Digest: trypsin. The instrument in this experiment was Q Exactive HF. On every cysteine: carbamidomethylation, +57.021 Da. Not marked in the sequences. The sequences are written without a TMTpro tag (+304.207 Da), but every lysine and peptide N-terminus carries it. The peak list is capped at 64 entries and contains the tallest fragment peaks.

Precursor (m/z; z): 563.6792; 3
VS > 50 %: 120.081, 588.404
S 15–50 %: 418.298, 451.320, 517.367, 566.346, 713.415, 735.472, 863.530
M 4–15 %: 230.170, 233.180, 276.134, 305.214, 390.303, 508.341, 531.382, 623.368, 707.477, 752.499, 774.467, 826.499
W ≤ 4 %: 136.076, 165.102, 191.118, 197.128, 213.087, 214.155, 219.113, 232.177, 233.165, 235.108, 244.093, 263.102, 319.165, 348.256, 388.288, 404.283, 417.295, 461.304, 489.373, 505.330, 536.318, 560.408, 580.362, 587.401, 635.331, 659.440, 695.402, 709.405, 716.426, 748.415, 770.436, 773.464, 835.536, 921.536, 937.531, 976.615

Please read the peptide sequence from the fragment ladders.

From precursor m/z 563.6792 and charge 3+, the neutral mass comes to 1688.016 Da.

Start at 19.018 (water plus a proton) and follow the y series from the C-terminus:
y1 451.320: +432.302 = K(+304.21)
y2 566.346: +115.026 = D
y3 713.415: +147.069 = F
y4 826.499: +113.084 = L/I
What remains between the final y ion and the whole peptide (MH+)? 862.52 = a stretch that the mass alone does not identify

With a proton (1.007) as the starting point, the b ladder from the N-terminus reads:
b1 418.298: +417.291 = L/I with the terminal +304.21
b2 517.367: +99.069 = V
b3 588.404: +71.037 = A
b4 735.472: +147.068 = F
b5 863.530: +128.058 = Q
b6 976.615: +113.085 = L/I
Subtracting water and the last b ion from MH+: 694.40 = a stretch that the mass alone does not identify

The peptide that matches is IVAFQLFDK, with a calculated mass of 1688.016 Da. These steps cannot tell L from I.

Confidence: very high, 99%
Ion assignments: imm F at 120.081 | b3 at 588.404 | y2 at 566.346 | y3 at 713.415 | y1 at 451.320 | b4 at 735.472 | b2 at 517.367 | b5 at 863.530 | b1 at 418.298 | y4 at 826.499 | intact tag at 305.214 | int FQ at 276.134 | a1 at 390.303 | a4 at 707.477 | a5 at 835.536 | b6 at 976.615 | int AF-CO at 191.118 | int FD-CO at 235.108 | a3 at 560.408 | int FD at 263.102 | int AF at 219.113 | y5-NH3 at 937.531 | a2 at 489.373 | y3-H2O at 695.402